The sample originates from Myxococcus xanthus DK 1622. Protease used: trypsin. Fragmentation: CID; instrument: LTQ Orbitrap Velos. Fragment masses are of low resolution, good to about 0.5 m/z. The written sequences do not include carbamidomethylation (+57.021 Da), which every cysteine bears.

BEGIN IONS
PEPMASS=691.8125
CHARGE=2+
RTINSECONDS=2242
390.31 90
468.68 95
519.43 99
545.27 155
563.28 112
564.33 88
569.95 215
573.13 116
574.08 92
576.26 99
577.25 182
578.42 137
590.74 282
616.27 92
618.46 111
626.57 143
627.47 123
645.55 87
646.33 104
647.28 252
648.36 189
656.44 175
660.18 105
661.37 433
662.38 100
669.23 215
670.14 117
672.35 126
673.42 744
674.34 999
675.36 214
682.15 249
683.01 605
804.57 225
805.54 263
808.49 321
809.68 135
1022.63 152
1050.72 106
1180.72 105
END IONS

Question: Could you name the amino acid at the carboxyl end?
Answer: Arginine, R.

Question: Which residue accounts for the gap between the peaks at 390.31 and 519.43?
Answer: A difference of 129.12 is observed; it matches glutamate (E), residue mass 129.04.

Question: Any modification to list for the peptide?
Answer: No modification to report.

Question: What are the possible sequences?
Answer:
1. EDSDKFAAESQR [0.99]

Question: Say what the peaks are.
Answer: 390.31 y(3), 519.43 y(4), 569.95 y(10)²⁺, 661.37 y(6), 662.38 y(6) isotope, 683.01 precursor-H2O²⁺, 808.49 y(7), 809.68 y(7) isotope

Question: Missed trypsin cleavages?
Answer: Cleavage did not occur after K5; the total is 1.